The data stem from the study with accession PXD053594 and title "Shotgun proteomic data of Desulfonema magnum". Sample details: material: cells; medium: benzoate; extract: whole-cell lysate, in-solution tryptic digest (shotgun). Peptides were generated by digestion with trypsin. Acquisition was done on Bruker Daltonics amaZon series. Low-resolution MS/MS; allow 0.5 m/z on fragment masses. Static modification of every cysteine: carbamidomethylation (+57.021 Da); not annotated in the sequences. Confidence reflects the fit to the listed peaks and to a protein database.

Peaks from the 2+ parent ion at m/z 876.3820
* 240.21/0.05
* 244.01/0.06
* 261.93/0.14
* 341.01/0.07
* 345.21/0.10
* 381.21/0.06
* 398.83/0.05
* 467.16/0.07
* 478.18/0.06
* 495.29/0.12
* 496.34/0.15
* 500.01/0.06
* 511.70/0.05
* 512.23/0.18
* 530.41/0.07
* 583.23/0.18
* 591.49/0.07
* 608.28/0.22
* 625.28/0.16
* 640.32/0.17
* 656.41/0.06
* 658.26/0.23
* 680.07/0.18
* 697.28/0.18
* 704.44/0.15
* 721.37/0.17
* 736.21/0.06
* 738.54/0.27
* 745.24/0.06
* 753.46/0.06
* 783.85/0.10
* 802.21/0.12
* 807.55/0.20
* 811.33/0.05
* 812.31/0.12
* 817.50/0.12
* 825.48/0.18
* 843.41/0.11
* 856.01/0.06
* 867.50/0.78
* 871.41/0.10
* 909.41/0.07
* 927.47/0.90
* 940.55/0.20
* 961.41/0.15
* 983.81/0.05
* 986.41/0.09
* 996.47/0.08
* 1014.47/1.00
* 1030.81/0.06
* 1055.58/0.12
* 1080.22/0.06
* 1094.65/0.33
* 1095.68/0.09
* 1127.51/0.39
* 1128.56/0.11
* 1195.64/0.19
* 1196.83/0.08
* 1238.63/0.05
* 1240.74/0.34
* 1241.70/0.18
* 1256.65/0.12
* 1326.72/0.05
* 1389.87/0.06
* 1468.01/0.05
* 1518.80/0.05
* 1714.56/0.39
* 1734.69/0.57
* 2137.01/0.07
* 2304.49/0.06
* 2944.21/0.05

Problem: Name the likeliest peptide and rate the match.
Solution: DFMYTPGEGEYVESK [99%]

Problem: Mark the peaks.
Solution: 345.21 (y3-H2O); 608.28 (y5-NH3); 625.28 (y5); 640.32 (b5-H2O); 658.26 (b5); 680.07 (y12^2+); 745.24 (y13^2+); 811.33 (y7); 812.31 (b7); 867.50 (precursor-H2O^2+); 940.55 (y8); 1094.65 (y10); 1095.68 (y10 isotope); 1127.51 (b10); 1128.56 (b10 isotope); 1195.64 (y11); 1196.83 (y11 isotope); 1389.87 (b12); 1518.80 (b13)

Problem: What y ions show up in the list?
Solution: y5, y7, y8, y10, y11, y12 and y13.